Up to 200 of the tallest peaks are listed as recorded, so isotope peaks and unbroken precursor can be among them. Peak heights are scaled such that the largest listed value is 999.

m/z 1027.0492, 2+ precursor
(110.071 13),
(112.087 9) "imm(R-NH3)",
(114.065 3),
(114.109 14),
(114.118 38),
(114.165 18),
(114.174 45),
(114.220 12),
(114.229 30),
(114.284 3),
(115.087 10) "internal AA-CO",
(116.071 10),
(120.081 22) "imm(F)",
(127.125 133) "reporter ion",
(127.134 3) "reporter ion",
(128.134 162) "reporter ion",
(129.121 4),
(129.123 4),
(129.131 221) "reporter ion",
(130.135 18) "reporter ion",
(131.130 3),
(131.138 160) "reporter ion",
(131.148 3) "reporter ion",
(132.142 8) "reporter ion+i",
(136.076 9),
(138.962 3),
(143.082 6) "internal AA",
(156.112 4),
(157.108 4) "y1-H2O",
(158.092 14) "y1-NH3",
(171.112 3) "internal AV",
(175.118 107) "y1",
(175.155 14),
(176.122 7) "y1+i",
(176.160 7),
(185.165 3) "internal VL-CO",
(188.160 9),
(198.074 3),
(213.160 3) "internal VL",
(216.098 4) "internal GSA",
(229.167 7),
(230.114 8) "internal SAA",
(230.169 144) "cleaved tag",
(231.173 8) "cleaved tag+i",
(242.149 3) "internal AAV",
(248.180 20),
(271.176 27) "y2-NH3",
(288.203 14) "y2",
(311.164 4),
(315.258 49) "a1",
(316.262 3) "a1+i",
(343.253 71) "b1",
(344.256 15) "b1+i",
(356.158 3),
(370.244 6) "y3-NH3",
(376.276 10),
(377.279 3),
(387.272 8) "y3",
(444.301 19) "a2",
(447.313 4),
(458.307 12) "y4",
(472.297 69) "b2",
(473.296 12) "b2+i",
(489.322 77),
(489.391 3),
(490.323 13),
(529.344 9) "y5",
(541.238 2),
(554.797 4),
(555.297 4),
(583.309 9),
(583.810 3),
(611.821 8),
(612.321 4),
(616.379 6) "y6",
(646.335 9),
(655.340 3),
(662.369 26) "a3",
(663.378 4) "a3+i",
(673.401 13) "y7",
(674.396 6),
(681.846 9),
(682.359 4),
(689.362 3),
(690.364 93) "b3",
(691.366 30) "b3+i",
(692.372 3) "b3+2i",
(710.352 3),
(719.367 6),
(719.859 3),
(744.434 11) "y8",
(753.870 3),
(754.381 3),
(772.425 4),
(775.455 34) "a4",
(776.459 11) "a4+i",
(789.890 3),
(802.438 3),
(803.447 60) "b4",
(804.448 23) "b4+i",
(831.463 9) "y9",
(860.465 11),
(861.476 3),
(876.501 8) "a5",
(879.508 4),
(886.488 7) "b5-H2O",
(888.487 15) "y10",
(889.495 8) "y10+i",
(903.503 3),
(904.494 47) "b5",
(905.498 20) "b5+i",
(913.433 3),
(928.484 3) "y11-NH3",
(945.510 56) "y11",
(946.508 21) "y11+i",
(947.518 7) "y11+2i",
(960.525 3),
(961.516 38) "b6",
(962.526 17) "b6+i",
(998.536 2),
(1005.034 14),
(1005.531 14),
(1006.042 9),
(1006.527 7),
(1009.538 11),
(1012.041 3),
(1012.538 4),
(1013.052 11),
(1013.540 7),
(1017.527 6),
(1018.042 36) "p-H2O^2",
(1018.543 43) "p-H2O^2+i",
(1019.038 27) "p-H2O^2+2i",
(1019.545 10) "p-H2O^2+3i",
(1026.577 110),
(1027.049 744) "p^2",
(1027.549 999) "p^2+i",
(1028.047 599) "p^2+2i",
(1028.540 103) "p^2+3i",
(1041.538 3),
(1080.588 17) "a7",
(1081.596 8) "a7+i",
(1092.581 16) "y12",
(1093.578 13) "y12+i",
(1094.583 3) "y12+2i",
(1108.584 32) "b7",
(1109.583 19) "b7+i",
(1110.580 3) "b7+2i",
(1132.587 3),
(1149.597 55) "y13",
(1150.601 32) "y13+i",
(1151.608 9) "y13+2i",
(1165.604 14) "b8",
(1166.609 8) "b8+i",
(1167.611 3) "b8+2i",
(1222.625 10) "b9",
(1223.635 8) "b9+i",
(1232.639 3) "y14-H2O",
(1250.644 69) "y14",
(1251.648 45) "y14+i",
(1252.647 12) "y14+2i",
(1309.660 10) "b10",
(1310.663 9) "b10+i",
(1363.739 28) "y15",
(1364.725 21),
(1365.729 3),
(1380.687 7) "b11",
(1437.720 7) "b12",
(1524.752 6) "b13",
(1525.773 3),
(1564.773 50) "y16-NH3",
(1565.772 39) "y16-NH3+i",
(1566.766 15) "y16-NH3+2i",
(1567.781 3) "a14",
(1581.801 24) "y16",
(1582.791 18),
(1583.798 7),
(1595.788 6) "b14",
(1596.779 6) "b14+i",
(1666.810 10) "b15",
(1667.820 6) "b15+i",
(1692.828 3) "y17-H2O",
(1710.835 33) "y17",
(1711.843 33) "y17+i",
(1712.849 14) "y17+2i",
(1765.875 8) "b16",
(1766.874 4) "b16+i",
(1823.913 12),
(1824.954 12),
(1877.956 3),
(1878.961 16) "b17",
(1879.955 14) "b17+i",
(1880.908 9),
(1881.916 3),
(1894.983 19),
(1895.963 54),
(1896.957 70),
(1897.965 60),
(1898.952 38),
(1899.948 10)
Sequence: [TMT6plex]-LEW[Dioxidation]LTGFGGSAGSAAVLR
Confidence: 90%
Modified residues: a TMT 6/10/11-plex tag on the N-terminus and dioxidation on W3
Formula: C89[13C]4H146N23[15N]O28
Error: -0.2 ppm
Explained intensity: 83%
Backbone bonds with an ion: 17 of 17
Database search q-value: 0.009
Precursor neutral mass: 2052.084 Da

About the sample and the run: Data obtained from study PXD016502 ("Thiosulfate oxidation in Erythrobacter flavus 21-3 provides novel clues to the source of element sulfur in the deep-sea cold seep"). Sample from Qipengyuania flava. Sample details: strain: 21-3; genome: CP032228; material: cells; genotype: wild type; medium: 2216E marine broth in artificial seawater. Cleaved with trypsin. Peptides were fragmented with HCD and the spectra were recorded on Q Exactive Plus.